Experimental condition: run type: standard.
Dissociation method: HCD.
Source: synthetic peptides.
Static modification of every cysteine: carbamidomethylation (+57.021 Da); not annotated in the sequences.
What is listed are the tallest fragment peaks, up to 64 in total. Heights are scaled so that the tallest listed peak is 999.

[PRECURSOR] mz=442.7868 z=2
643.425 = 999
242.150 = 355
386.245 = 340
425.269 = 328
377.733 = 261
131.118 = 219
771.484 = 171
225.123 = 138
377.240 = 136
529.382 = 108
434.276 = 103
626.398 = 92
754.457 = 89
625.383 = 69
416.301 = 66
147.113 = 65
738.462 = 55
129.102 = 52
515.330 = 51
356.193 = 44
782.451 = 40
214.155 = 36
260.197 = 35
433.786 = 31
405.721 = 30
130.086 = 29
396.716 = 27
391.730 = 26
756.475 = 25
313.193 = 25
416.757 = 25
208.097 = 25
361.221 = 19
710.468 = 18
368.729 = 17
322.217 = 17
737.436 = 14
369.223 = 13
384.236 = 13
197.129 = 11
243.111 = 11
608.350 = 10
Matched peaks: 147.113 = y1 | 260.197 = y2 | 416.301 = y3 | 529.382 = y4 | 643.425 = y5 | 322.217 = y5++ | 771.484 = y6 | 386.245 = y6++ | 242.150 = b2 | 356.193 = b3 | 625.383 = b5 | 313.193 = b5++ | 738.462 = b6 | 129.102 = y1-H2O | 130.086 = y1-NH3 | 626.398 = y5-NH3 | 754.457 = y6-NH3 | 377.733 = y6-NH3++ | 225.123 = b2-NH3 | 608.350 = b5-NH3 | 361.221 = b6-NH3++ | 214.155 = a2 | 710.468 = a6 | 433.786 = parent-H2O++ | 434.276 = parent-NH3++ | 243.111 = int(QN) | 384.236 = int(NLR)
Plausible peptides:
#1 LQNLRLK: 99%
Modifications: none | Monoisotopic mass: 883.5603 Da | Matched intensity: 77% | Order not fixed by the main ion series: none